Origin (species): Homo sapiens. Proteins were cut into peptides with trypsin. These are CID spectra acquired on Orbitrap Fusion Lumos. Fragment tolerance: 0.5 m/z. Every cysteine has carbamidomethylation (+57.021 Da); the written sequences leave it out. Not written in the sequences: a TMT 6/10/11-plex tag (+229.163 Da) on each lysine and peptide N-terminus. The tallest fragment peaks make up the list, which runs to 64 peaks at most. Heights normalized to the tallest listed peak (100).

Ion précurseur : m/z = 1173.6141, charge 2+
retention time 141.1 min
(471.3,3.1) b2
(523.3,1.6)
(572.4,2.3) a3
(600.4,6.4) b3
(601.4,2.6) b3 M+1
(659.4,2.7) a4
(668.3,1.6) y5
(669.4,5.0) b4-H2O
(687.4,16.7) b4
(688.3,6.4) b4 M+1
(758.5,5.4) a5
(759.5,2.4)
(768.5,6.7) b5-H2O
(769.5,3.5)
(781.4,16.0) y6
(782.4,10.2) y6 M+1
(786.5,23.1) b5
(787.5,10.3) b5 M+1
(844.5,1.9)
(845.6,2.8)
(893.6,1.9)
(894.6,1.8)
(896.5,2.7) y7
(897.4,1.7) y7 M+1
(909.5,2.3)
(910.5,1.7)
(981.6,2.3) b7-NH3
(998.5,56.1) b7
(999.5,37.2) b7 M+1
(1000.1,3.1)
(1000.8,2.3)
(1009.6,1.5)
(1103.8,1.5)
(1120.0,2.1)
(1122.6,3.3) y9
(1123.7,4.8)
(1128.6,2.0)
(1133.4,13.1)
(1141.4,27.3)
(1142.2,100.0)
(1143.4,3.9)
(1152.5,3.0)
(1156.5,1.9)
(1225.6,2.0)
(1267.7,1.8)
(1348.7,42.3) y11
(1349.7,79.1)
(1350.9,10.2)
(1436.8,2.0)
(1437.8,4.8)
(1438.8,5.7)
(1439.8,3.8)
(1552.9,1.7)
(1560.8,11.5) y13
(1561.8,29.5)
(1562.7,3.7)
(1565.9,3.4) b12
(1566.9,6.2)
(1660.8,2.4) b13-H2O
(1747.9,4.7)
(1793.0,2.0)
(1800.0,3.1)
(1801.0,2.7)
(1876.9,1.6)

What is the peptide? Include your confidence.
LQESVPDPELIDLIYCGR [0.99]

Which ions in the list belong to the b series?
b2, b3, b4, b5, b7 and b12.

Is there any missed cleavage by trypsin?
No, none.

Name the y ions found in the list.
y5, y6, y7, y9, y11 and y13.

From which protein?
Ubiquitin-like protein 7 (UBL7, Q96S82), residues 51 to 68.